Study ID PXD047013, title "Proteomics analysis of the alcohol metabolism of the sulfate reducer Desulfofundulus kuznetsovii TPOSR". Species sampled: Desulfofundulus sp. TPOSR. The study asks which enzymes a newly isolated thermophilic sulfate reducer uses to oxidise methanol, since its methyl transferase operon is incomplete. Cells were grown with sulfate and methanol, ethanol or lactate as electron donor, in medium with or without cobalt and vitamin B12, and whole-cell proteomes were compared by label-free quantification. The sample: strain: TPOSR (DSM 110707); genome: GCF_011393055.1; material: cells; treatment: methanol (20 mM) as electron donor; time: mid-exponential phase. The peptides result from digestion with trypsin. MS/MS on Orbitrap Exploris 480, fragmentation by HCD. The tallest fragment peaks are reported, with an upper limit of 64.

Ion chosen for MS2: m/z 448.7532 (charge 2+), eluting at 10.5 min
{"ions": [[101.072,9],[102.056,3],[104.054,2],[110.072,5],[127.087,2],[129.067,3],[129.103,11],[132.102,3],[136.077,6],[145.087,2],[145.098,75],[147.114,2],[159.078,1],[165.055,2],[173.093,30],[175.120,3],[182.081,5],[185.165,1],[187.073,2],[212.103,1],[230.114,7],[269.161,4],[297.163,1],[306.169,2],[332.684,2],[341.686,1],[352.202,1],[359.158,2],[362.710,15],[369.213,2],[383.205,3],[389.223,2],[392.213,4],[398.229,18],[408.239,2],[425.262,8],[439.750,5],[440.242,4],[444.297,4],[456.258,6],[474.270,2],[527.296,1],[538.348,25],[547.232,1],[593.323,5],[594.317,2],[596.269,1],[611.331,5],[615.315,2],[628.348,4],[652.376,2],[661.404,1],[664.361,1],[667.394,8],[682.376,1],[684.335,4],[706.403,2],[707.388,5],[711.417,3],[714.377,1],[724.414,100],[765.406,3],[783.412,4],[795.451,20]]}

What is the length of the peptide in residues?
Length: 8 residues.

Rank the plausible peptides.
TAGEIRHL
Certainty: high, 99%

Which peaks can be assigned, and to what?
[(101.072, "internal AG-CO"), (102.056, "imm(E)"), (110.072, "imm(H)"), (129.067, "internal AG"), (132.102, "y1"), (145.098, "a2"), (159.078, "internal GE-CO"), (173.093, "b2"), (187.073, "internal GE"), (212.103, "b3-H2O"), (230.114, "b3"), (269.161, "y2"), (359.158, "b4"), (362.710, "y6²⁺"), (383.205, "b7²⁺"), (389.223, "y7-H2O²⁺"), (398.229, "y7²⁺"), (408.239, "y3-NH3"), (425.262, "y3"), (439.750, "prec-H2O²⁺"), (440.242, "prec-NH3²⁺"), (456.258, "internal GEIR"), (538.348, "y4"), (628.348, "b6"), (667.394, "y5"), (706.403, "y6-H2O"), (707.388, "y6-NH3"), (724.414, "y6"), (765.406, "b7"), (795.451, "y7")]

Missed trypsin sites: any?
1; cleavage was missed after R6.

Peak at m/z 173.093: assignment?
For m/z 173.093, the assignment is b2: the first 2 residues (TA), charge 1+.